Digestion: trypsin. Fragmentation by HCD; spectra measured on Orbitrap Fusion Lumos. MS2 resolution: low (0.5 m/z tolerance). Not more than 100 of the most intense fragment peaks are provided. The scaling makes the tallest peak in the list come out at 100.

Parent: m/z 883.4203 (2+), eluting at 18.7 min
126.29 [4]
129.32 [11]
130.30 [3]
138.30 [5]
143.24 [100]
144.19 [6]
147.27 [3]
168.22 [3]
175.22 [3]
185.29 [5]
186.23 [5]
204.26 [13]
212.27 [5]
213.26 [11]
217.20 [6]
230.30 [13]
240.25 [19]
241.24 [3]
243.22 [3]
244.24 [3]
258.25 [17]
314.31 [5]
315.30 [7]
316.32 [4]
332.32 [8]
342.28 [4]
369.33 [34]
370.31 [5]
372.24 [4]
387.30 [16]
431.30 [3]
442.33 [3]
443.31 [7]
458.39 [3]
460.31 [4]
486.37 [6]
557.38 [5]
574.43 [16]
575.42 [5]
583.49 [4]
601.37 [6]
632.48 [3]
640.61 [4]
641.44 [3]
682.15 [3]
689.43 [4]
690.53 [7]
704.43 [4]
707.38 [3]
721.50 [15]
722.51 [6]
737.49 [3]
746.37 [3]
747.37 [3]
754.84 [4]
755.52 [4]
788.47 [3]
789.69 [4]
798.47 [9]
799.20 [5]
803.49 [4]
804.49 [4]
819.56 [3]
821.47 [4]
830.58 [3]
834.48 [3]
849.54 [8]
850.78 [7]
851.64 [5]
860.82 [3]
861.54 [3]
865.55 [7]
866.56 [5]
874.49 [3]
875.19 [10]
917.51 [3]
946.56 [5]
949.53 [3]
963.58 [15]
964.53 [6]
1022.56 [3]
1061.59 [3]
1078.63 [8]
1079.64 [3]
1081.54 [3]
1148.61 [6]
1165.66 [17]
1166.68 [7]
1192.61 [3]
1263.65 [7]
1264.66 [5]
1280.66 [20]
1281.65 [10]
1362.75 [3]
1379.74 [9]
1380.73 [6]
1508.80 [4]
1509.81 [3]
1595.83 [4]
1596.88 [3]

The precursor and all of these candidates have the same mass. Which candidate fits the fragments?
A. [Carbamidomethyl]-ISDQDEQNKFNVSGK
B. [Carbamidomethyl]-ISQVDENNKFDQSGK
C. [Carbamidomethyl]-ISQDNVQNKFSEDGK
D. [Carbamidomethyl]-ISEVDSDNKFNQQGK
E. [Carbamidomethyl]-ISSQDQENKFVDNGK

Final answer: D, [Carbamidomethyl]-ISEVDSDNKFNQQGK. A count of matched b and y ions gives 8 for A, 13 for B, 10 for C, 26 for D and 7 for E.

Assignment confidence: 0.85
Peaks accounted for: 143.24 a1 | 369.33 b3-H2O | 1280.66 y11 | 240.25 b2-H2O | 258.25 b2 | 1165.66 y10 | 574.43 y5 | 387.30 b3 | 721.50 y6 | 963.58 y8 | 204.26 y2 | 230.30 a2 | 129.32 y1-H2O | 1281.65 y11+i | 1379.74 y12 | 798.47 y14(2+) | 849.54 y7 | 332.32 y3 | 1078.63 y9 | 1166.68 y10+i | 315.30 y3-NH3 | 1263.65 y11-NH3 | 443.31 y4-NH3 | 964.53 y8+i | 1380.73 y12+i | 1148.61 y10-NH3 | 601.37 b5 | 722.51 y6+i | 486.37 b4 | 1264.66 y11-NH3+i | 314.31 y3-H2O | 370.31 b3-H2O+i | 946.56 y8-NH3 | 575.42 y5+i | 557.38 y5-NH3 | 460.31 y4 | 1508.80 y13 | 704.43 y6-NH3 | 1595.83 y14 | 803.49 b7 | 442.33 y4-H2O | 147.27 y1 | 917.51 b8 | 1509.81 y13+i | 1192.61 b10 | 1079.64 y9+i | 1362.75 y12-NH3 | 1596.88 y14+i | 458.39 a4 | 1061.59 y9-NH3